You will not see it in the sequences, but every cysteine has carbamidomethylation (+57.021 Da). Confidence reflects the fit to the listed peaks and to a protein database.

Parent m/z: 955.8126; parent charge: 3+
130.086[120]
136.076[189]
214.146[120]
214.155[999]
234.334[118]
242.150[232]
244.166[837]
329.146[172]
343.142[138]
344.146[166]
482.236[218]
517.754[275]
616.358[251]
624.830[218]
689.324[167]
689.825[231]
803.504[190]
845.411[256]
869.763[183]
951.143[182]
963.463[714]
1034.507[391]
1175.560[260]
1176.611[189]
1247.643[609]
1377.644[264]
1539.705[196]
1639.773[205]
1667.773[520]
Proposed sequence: not identified
Neutral mass: 2864.416 Da

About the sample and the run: The sample was taken from Mus musculus. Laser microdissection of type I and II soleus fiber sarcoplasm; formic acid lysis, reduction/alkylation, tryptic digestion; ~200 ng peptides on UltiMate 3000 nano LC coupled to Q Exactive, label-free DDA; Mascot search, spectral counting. Digestion enzyme: trypsin. Instrument: Q Exactive.